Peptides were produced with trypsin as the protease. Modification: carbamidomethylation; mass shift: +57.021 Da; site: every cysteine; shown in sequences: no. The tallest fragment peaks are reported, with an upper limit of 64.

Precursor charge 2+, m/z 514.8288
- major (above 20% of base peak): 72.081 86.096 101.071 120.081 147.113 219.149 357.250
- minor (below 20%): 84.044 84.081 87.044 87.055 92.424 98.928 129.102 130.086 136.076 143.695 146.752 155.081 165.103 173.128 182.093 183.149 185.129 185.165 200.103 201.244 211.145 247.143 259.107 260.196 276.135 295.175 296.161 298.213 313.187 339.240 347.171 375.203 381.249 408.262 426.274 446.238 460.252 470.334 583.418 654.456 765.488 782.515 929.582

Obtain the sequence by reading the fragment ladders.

At charge 2+, a precursor m/z of 514.8288 gives a neutral mass of 1027.643 Da.

y series (read from the C-terminus; start 19.018, water plus a proton):
y1 147.113: +128.095 = K
y2 260.196: +113.083 = L/I
y3 357.250: +97.054 = P
y4 470.334: +113.084 = L/I
y5 583.418: +113.084 = L/I
y6 654.456: +71.038 = A
y7 782.515: +128.059 = Q
y8 929.582: +147.067 = F
Last y -> MH+ (whole peptide): 99.07 = V

b series from the N-terminal end, starting value H+ (1.007):
b2 247.143: +246.136 = possibly F + V
b3 375.203: +128.060 = Q
b4 446.238: +71.035 = A

We match the spectrum to VFQAILPLK, calculated mass 1027.643 Da. Caveat: nothing in these steps tells L from I.

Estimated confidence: 99%
Interpreted peaks:
ion	m/z
immonium F	120.08
y3	357.25
immonium V	72.08
a2	219.15
immonium L/I	86.10
immonium Q	101.07
y1	147.11
y6	654.46
immonium Q-NH3	84.04
y4	470.33
y1-NH3	130.09
y1-H2O	129.10
QAI internal	313.19
FQ internal	276.14
y7	782.52
LP internal	211.15
b2	247.14
y7-NH3	765.49
LP-CO internal	183.15
immonium K-NH3	84.08
y5	583.42
y2	260.20
FQA internal	347.17
b3	375.20
QA internal	200.10
AI internal	185.13
y8	929.58
FQAI internal	460.25
b4	446.24
y3-H2O	339.24
QAIL internal	426.27
AIL internal	298.21